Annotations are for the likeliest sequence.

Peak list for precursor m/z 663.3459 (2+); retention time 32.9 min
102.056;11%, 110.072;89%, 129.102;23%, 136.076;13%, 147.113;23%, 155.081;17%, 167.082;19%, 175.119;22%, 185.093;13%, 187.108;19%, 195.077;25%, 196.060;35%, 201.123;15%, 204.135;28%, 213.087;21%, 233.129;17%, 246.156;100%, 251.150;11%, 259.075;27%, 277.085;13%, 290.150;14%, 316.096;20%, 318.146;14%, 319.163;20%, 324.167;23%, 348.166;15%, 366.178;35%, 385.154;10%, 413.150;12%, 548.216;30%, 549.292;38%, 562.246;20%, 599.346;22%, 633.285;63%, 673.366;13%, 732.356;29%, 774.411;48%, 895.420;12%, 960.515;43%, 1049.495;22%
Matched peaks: y1 (175.12), y2 (246.16), y6 (673.37), y7 (774.41), y8 (960.52), y9^2 (549.29), b3 (366.18), b3-H2O (348.17), a2 (201.12), Imm-H (110.07)
Top candidate: DLHK(+58.01)TNVVDAR
Posterior probability: 75%
Next best: none
Measured neutral mass: 1324.677 Da

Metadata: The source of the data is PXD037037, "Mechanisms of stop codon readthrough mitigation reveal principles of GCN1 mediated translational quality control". Species in the dataset: Caenorhabditis elegans and Homo sapiens. The sample was digested using trypsin. Spectra were recorded on Q Exactive HF using HCD fragmentation.